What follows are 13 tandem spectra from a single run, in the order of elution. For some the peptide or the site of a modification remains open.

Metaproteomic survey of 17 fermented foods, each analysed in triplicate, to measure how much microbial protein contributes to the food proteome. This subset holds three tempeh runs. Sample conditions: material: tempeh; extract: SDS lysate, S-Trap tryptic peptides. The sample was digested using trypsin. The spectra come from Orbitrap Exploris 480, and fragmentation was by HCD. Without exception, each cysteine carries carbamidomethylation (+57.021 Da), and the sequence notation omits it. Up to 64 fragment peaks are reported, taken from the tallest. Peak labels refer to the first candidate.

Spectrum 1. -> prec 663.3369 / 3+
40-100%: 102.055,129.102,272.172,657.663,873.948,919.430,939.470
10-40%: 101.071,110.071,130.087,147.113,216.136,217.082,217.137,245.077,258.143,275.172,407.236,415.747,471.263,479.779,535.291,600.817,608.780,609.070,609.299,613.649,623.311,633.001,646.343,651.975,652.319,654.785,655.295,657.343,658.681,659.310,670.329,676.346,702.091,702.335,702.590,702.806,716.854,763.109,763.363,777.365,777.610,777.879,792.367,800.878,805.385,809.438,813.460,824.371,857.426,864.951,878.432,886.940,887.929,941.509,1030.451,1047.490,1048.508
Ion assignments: nothing assigned
What it could be: not identified
Neutral mass: 1986.989 Da

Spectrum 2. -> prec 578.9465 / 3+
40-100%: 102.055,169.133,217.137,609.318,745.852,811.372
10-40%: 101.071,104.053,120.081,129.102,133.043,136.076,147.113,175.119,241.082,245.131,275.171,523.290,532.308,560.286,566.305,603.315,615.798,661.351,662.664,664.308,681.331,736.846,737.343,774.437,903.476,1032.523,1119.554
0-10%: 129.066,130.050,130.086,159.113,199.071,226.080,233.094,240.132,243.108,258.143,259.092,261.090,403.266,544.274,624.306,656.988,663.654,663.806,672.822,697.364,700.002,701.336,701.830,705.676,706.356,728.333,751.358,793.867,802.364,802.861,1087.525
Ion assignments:
147.113 y1
275.171 y2
403.266 y3
532.308 y4
661.351 y5
774.437 y6
903.476 y7
1032.523 y8
1119.554 y9
624.306 y10++
681.331 y11++
745.852 y12++
811.372 y13++
245.131 b2
129.102 y1-H2O
130.086 y1-NH3
258.143 y2-NH3
615.798 y10-NH3++
672.822 y11-NH3++
736.846 y12-H2O++
737.343 y12-NH3++
802.364 y13-H2O++
802.861 y13-NH3++
217.137 a2
233.094 internal ME-CO
241.082 internal EE-H2O
243.108 internal NQ
259.092 internal EE
261.090 internal ME
101.071 imm Q
102.055 imm E
104.053 imm M
What it could be:
1. IMENQSEELEEKQK (0.99)
Modified residues: none | Neutral mass: 1733.818 Da

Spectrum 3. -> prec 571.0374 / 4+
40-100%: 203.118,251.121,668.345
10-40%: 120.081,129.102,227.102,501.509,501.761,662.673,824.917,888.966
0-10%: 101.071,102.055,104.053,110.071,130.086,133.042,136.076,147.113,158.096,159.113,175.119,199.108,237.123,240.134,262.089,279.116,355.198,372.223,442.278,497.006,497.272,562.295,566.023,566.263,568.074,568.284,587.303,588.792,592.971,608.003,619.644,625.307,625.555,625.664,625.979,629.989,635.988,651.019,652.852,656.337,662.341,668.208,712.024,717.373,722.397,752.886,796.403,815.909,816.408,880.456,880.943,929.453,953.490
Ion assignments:
147.113 y1
372.223 y3
442.278 y7++
652.852 y10++
717.373 y11++
752.886 y12++
796.403 y13++
824.917 y14++
888.966 y15++
953.490 y16++
635.988 y16+++
668.345 y17+++
501.509 y17++++
712.024 y18+++
279.116 b2
129.102 y1-H2O
130.086 y1-NH3
355.198 y3-NH3
815.909 y14-H2O++
816.408 y14-NH3++
880.456 y15-NH3++
251.121 a2
199.108 internal PE-CO
227.102 internal PE
101.071 imm Q
102.055 imm E
104.053 imm M
120.081 imm F
136.076 imm Y
501.761 y17++++ 13C
What it could be:
1. FMPEKGSAEYEELRKNPQK (0.99)
Modified residues: none | Neutral mass: 2280.120 Da

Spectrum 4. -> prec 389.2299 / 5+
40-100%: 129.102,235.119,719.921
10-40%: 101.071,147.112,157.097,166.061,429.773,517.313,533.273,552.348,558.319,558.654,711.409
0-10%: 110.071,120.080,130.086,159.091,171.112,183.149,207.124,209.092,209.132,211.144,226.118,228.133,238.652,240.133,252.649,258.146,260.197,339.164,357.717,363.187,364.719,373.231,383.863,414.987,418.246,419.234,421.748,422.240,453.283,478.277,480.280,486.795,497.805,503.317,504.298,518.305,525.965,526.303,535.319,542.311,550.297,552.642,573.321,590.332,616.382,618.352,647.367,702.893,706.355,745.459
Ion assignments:
147.112 y1
260.197 y2
503.317 y4
211.144 y5+++
745.459 y6
373.231 y6++
429.773 y7++
486.795 y8++
719.921 y12++
480.280 y12+++
525.965 y13+++
558.319 y14+++
171.112 b2
504.298 b5
252.649 b5++
357.717 b7++
421.748 b8++
129.102 y1-H2O
130.086 y1-NH3
364.719 y6-NH3++
478.277 y8-NH3++
542.311 y9-NH3++
590.332 b11-H2O++
711.409 b13-H2O++
101.071 imm Q
110.071 imm H
526.303 y13+++ 13C
558.654 y14+++ 13C
What it could be:
1. LGVPHPLQQNLNKDKIK (0.99)
Modified residues: none | Neutral mass: 1941.113 Da

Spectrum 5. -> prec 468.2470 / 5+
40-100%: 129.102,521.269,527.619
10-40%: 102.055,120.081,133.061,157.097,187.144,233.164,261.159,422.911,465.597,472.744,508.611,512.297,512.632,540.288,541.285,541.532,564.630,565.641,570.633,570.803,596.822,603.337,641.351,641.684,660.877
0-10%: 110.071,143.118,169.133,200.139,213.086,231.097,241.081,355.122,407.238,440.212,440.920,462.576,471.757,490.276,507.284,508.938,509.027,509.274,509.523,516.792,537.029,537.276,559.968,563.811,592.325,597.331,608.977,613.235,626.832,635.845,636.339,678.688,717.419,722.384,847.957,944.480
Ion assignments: nothing assigned
What it could be: unassigned
Neutral mass: 2336.199 Da

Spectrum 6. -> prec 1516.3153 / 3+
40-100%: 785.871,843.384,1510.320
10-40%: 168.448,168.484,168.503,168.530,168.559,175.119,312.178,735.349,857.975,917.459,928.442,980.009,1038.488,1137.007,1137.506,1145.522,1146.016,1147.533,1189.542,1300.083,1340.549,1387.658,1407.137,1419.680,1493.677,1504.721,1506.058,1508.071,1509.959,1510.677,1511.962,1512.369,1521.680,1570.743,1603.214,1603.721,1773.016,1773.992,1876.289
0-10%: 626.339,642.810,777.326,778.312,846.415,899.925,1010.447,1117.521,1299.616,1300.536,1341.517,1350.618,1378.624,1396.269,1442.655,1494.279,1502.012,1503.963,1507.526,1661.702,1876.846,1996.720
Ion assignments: nothing assigned
What it could be: none found
Neutral mass: 4545.924 Da

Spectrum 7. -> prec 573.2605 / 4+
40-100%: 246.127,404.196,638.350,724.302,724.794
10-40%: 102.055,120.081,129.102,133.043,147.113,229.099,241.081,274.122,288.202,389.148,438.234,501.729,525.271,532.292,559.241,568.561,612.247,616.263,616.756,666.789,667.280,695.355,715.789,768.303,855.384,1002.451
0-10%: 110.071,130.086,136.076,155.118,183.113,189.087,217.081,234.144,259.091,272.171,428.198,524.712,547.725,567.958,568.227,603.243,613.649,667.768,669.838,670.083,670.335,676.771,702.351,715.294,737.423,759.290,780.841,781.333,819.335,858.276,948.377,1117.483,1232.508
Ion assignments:
147.113 y1
234.144 y2
438.234 y4
525.271 y5
638.350 y6
737.423 y7
547.725 b9++
612.247 b10++
676.771 b11++
129.102 y1-H2O
130.086 y1-NH3
819.335 b7-NH3
948.377 b8-NH3
603.243 b10-H2O++
667.768 b11-H2O++
768.303 b14-H2O++
102.055 imm E
110.071 imm H
120.081 imm F
What it could be:
1. QGQHQQEEEEEGGSVLSGFSK (0.90)
Modified residues: none | Neutral mass: 2289.013 Da
Probably mixed in: CLDTNDFCYKPCK, charge 3, m/z 574.24; its peaks: b2 274.122, b3 389.148, y3 404.196, y4 532.292, y5 695.355, y6 855.384, y7 1002.451, y8 1117.483

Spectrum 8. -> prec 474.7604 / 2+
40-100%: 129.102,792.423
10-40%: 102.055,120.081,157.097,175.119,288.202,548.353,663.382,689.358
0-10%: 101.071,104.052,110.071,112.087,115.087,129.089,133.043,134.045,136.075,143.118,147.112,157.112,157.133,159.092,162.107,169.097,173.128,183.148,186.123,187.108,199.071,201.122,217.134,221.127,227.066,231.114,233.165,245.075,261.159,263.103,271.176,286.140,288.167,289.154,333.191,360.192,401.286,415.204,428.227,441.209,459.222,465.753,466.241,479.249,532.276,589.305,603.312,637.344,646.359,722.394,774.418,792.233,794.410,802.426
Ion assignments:
175.119 y1
288.202 y2
401.286 y3
548.353 y4
663.382 y5
792.423 y6
157.097 b2
286.140 b3
271.176 y2-NH3
646.359 y5-NH3
129.102 a2
465.753 precursor-H2O++
227.066 internal ED-H2O
233.165 internal FI-CO
245.075 internal ED
261.159 internal FI
263.103 internal DF
102.055 imm E
112.087 imm R-NH3
120.081 imm F
What it could be:
1. GVEDFILR (0.95)
Modified residues: none | Neutral mass: 947.506 Da

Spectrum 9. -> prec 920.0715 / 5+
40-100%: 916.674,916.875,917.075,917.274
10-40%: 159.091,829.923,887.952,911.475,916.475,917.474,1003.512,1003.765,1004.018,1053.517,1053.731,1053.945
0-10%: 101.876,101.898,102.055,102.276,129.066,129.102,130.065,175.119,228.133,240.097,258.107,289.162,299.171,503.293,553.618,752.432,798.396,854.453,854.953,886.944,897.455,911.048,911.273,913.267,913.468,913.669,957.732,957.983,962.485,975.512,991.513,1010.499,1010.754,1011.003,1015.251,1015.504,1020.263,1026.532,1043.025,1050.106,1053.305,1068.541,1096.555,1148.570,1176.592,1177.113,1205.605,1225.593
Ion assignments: nothing assigned
What it could be: none found
Neutral mass: 4595.321 Da

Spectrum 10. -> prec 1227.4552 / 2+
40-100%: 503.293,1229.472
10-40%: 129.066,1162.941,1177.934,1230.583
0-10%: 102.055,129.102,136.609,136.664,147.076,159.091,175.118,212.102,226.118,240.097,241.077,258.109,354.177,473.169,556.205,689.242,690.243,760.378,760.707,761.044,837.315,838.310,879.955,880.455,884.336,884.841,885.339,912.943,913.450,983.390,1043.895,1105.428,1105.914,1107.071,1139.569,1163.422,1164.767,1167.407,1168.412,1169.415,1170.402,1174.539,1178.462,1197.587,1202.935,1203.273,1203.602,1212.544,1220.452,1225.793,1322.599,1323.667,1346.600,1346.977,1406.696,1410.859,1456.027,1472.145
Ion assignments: nothing assigned
What it could be: not identified
Neutral mass: 2452.896 Da

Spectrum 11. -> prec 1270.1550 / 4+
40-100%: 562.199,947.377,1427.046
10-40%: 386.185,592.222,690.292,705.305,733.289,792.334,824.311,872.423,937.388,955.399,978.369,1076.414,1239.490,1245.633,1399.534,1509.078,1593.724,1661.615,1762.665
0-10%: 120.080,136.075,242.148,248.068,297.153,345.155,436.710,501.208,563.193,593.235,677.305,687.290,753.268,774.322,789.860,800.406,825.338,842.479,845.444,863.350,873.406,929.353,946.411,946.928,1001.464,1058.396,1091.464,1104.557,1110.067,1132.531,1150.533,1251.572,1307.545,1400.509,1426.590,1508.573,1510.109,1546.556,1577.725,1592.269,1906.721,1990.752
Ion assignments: nothing assigned
What it could be: unidentified
Neutral mass: 5076.591 Da

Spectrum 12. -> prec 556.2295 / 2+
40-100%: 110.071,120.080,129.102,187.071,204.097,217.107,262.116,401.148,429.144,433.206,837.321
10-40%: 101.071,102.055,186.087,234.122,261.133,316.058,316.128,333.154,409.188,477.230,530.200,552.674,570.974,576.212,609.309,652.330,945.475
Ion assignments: nothing assigned
What it could be: no peptide assigned
Neutral mass: 1110.444 Da

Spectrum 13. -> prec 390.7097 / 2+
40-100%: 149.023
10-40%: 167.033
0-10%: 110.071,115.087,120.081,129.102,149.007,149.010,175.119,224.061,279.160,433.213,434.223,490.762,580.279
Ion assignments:
175.119 y1
110.071 imm H
What it could be:
1. KDHPGAR (0.30)
2. none of these (0.70)
Neutral mass: 779.405 Da